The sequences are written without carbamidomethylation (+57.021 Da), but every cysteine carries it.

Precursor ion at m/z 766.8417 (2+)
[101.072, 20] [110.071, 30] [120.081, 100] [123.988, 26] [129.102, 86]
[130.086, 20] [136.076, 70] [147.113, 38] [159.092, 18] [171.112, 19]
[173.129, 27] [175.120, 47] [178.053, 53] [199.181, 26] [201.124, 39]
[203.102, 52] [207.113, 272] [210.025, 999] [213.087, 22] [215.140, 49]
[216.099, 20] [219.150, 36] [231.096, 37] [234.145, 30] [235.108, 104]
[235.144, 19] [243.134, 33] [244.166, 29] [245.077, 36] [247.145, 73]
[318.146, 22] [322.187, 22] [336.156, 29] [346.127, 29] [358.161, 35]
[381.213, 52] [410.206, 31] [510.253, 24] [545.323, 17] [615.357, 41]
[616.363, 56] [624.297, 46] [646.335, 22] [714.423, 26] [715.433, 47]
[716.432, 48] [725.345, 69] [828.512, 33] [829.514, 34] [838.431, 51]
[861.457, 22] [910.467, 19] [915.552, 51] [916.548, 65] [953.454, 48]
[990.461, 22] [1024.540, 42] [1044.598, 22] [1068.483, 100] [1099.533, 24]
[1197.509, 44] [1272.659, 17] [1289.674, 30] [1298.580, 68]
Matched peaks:
m/z 120.081: Imm-F
m/z 129.102: y1-H2O
m/z 130.086: y1-NH3
m/z 147.113: y1
m/z 207.113: a2
m/z 234.145: y2
m/z 235.108: b2
m/z 318.146: b3-H2O
m/z 336.156: b3
m/z 346.127: int(TED)
m/z 381.213: y3
m/z 510.253: y4
m/z 624.297: y5
m/z 725.345: y6
m/z 838.431: y7
m/z 953.454: y8
m/z 1068.483: y9
m/z 1298.580: y11
Sequence: SFTEDDLTNEFSK
Confidence: very strong, 99%
PTMs: none; Elemental formula: C66H97N15O27; Error: +0.7 ppm; Intensity explained: 32%; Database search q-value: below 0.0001; Source protein: RRM domain-containing protein (DPMN_064743, A0A9D4CCS4); Location: 114-126; Neutral mass: 1531.669 Da; Residues the ladder does not order: S1-F2

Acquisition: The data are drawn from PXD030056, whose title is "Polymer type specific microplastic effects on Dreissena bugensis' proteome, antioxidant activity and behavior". The biological material was derived from Dreissena rostriformis bugensis. Recorded for this sample: material: digestive gland. The peptides come from proteins digested with trypsin. Acquisition was done on Q Exactive HF-X.